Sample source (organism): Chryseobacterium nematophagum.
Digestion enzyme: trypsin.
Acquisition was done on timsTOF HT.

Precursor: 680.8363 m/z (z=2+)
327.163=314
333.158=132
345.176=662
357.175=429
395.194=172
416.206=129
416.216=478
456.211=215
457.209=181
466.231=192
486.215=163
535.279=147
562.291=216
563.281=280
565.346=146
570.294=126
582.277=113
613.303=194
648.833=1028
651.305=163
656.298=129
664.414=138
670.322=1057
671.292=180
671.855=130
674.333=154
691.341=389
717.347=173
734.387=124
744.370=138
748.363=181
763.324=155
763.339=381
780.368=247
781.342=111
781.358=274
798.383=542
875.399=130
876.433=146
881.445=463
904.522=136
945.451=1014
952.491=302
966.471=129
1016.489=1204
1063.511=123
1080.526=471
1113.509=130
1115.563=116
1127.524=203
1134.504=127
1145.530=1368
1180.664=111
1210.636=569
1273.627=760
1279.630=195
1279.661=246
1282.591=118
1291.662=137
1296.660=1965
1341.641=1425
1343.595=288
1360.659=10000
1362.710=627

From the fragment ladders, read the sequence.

With a charge of 2+, the precursor at m/z 680.8363 amounts to 1359.658 Da as a neutral molecule.

Here is the y series, read from the C-terminus and starting from water plus a proton (19.018):
y(n) 395.194: +376.176 = a gap (residues unknown)
y(n) 466.231: +71.037 = A
y(n) 613.303: +147.072 = F
y(n) 670.322: +57.019 = G
y(n) 798.383: +128.061 = Q
y(n) 945.451: +147.068 = F
y(n) 1016.489: +71.038 = A
y(n) 1145.530: +129.041 = E
y(n) 1273.627: +128.097 = K
Mass difference, last y ion to MH+: 87.04 = S

b series (read from the N-terminus; start 1.007, a proton):
b(n) 345.176: +344.169 = a gap (residues unknown)
b(n) 416.216: +71.040 = A
b(n) 563.281: +147.065 = F
b(n) 691.341: +128.060 = Q
b(n) 748.363: +57.022 = G
b(n) 966.471: +218.108 = a gap that could be A + F
b(n) 1113.509: +147.038 = M(+15.99)
Whole peptide (MH+, less water) minus the last b ion: 229.15 = a gap that could be K + T

Combined: SKEAFQGFAM(+15.99)(229.15 Da). These steps give only the mass of each gap.

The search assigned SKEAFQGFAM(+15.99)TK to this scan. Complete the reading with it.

- TK: calculated 229.143, observed 229.15
Whole peptide: calculated 1359.649 Da, measured 1359.658.

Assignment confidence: 0.99
Matched peaks:
327.163,b3-H2O
333.158,FQG internal
345.176,b3
395.194,y3
416.216,b4
466.231,y4
563.281,b5
613.303,y5
648.833,precursor-CH4SO 2+
670.322,y6
691.341,b6
734.387,y7-CH4SO
748.363,b7
780.368,y7-H2O
781.358,y7-NH3
798.383,y7
945.451,y8
952.491,y9-CH4SO
966.471,b9
1016.489,y9
1113.509,b10
1127.524,y10-H2O
1145.530,y10
1273.627,y11
1360.659,precursor